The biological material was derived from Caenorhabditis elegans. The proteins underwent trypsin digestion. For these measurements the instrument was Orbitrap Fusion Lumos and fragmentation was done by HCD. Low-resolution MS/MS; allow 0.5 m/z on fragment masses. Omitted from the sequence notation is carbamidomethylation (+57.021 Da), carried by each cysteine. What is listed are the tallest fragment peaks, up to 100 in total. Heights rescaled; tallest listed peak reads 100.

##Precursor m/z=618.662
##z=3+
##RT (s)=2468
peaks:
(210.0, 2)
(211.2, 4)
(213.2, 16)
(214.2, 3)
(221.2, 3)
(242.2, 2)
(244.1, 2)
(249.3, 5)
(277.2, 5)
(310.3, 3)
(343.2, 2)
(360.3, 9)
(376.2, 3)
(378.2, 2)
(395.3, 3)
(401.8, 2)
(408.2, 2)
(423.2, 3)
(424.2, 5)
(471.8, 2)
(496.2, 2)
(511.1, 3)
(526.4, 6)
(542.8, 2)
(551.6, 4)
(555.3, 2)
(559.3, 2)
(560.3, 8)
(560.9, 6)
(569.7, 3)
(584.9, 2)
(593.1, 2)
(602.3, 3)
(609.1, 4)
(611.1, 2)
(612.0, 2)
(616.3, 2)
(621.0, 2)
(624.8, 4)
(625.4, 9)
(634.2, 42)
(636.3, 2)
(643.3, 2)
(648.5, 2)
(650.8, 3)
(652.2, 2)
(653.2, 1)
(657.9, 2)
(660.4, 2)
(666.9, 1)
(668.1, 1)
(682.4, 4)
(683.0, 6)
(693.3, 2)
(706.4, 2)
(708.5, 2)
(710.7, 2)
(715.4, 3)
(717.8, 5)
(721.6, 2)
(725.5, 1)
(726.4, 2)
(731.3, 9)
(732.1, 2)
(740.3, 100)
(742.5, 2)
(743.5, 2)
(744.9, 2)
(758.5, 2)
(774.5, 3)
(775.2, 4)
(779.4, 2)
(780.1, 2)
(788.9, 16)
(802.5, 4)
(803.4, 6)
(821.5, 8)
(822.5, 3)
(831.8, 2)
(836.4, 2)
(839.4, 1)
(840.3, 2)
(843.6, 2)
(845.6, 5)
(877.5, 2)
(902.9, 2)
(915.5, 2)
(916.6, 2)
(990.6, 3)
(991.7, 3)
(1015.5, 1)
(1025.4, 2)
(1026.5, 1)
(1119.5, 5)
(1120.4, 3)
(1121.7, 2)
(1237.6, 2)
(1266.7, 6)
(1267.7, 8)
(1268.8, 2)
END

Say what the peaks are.
y3 376.2, b2 242.2, b3 343.2, b7 742.5, b8 843.6, b9 990.6, b10 1119.5, b10++ 560.3, b11 1266.7, b11++ 634.2, b12++ 682.4, b13++ 740.3, b14++ 788.9, b6-H2O or b11-NH3++ 625.4, b13-NH3++ or b13-H2O++ 731.3, b10 iso1 1120.4

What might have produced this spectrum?
KLTGKDVTFEFPDPIF [99%]

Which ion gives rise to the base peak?
You are looking at b13++ at m/z 740.3, which corresponds to the first 13 residues (KLTGKDVTFEFPD), charge 2+.

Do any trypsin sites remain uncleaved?
The missed-cleavage count is 2, with no cut after K1 and K5.

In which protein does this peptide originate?
Small ribosomal subunit protein eS7 (rps-7, Q23312), residues 179 to 194.

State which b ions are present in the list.
b2, b3, b7, b8, b9, b10, b11, b12, b13 and b14.